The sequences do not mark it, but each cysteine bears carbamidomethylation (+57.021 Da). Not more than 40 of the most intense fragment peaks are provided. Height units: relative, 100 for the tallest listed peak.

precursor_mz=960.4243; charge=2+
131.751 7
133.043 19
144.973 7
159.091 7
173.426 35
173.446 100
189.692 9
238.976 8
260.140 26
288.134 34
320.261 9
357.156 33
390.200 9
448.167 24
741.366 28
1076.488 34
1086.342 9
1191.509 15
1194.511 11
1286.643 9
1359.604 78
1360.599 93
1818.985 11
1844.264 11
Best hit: TWCLPADYGDFQAYGR
Estimated probability: 90%
Modified residues: only the fixed ones | Formula: C87H118N22O26S | Monoisotopic mass: 1918.8308 Da | Intensity explained: 57% | Backbone bonds with an ion: 6 of 15 | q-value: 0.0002 | Protein: Tubulin polyglutamylase TTLL13 (Ttll13, A4Q9F6) | Protein positions: 177-192 | Protein's organism: Mus musculus | Neutral mass: 1918.834 Da | Residues the ladder does not order: T1-W2, P5-A6, Y8-D10, F11-R16
Peaks accounted for:
131.751 7 unknown
133.043 19 imm C(cam)
144.973 7 unknown
159.091 7 imm W
173.426 35 unknown
173.446 100 unknown
189.692 9 unknown
238.976 8 unknown
260.140 26 a2
288.134 34 b2
320.261 9 unknown
357.156 33 unknown
390.200 9 unknown
448.167 24 b3
741.366 28 y6
1076.488 34 y9
1086.342 9 unknown
1191.509 15 y10
1194.511 11 unknown
1286.643 9 unknown
1359.604 78 y12
1360.599 93 y12 isotope
1818.985 11 unknown
1844.264 11 unknown

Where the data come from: Sample: Mus musculus. Sample conditions: material: testis lysate; treatment: SLX/SLXL1 antibody immunoprecipitation. Protease for the digest: trypsin. Method used for fragmentation: HCD.